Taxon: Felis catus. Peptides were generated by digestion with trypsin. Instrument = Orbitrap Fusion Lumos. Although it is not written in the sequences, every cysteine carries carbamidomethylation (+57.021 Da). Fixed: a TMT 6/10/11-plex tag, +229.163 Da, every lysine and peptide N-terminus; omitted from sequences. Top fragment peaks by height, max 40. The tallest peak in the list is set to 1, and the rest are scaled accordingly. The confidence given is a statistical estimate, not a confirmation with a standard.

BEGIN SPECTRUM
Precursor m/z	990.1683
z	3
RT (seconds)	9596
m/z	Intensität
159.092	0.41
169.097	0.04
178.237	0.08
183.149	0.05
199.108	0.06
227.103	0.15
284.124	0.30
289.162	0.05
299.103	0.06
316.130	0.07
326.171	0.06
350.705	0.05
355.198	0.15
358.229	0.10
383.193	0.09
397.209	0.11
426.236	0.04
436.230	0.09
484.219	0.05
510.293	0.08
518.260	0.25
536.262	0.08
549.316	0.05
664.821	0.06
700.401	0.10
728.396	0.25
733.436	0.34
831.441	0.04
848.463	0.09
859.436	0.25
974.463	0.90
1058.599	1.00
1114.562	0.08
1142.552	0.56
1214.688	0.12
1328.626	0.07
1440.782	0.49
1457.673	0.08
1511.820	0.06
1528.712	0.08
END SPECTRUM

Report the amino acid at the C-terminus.
Arginine, symbol R.

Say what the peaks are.
289.16 y3+ +GGR
436.23 y4+ +F
549.32 y5+ +I
733.44 y7+ +AI
848.46 y8+ +D
1058.60 y10+ +PI
1214.69 y12+ +GV
1440.78 y14+ +PE
1511.82 y15+ +A
358.23 b1+ +Q
518.26 b2+ +C
728.40 b4+ +PI
859.44 b5+ +M
974.46 b6+ +D
1142.55 b8+ +PA
1328.63 b9+ +W
1457.67 b10+ +E
1528.71 b11+ +A
831.44 y8-NH3+
700.40 a4+
1114.56 a8+
169.10 internal-PA
199.11 internal-PE-CO
227.10 internal-PE
284.12 internal-DPA
316.13 internal-WE
326.17 internal-PID
383.19 internal-PEGV
397.21 internal-PIDA
484.22 internal-PAWE
510.29 internal-PIDAI
159.09 imm W

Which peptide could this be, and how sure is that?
{"QCPIMDPAWEAPEGVPIDAIIFGGR": 0.99}

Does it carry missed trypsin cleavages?
None were missed.

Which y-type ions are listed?
y3, y4, y5, y7, y8, y10, y12, y14 and y15.